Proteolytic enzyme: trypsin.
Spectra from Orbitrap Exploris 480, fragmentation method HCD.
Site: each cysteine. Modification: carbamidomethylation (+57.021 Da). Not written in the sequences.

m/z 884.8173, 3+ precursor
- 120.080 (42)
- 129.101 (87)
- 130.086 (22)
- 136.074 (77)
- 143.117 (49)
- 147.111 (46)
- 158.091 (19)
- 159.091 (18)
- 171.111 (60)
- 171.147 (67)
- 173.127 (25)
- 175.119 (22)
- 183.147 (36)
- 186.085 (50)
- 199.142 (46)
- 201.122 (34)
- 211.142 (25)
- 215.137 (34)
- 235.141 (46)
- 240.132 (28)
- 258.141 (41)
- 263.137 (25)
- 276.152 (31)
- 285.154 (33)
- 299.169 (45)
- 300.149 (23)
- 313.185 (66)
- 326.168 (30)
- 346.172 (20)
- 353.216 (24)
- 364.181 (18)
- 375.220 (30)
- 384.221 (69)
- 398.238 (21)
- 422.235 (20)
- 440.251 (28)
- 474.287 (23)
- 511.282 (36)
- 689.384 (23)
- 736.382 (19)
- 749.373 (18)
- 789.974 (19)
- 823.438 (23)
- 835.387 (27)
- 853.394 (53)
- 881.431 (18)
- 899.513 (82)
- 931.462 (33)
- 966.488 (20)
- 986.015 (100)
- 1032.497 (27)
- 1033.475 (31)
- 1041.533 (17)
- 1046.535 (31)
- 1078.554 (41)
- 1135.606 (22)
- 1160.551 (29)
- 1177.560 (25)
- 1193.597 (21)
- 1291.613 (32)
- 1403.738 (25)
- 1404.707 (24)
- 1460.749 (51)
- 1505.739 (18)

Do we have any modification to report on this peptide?
None.

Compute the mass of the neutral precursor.
The value is 2651.430 Da, the product of (m/z − 1.00728) and 3.

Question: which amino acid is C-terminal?
Residue: lysine (K).

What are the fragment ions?
120.080: immonium F, 129.101: y1-H2O, 130.086: y1-NH3, 147.111: y1, 171.147: a2, 199.142: b2, 258.141: y2-H2O, 276.152: y2, 285.154: internal-VNA, 299.169: internal-NAL, 313.185: b3, 326.168: internal-PID, 375.220: y3, 384.221: b4, 398.238: internal-VNAL, 474.287: y4, 511.282: internal-PIDGK, 736.382: y6, 823.438: y15^2, 986.015: y18^2, 1041.533: y19-NH3^2, 1078.554: y20^2, 1193.597: y10, 1403.738: y12, 1460.749: y13

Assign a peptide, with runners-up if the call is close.
VVNALGQPIDGKGPINTELFDVVEK
Estimated probability: 99%

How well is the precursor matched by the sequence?
Calc. m/z 884.8130, error +4.9 ppm.

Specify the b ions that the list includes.
b2, b3 and b4.